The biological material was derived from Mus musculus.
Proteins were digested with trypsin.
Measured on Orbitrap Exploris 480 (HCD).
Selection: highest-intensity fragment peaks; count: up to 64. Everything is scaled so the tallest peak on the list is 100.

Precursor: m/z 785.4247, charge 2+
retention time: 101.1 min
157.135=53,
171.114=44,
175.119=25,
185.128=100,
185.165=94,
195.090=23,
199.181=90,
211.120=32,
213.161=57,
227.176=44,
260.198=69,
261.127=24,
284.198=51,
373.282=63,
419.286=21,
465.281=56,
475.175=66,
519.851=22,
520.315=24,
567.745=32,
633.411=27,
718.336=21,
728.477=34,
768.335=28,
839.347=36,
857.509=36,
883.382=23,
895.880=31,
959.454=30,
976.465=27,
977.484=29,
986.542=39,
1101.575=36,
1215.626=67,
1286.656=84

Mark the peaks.
260.198 y2
373.282 y3
728.477 y6
857.509 y7
986.542 y8
1101.575 y9
1215.626 y10
1286.656 y11
185.128 b2
284.198 b3
157.135 a2
171.114 int. AV
199.181 int. LL-CO
227.176 int. LL

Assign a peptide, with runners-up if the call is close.
LAVANDEELNQLLK
Reliability: almost certain

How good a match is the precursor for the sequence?
The m/z calculates to 785.4278, so the error is -3.9 ppm.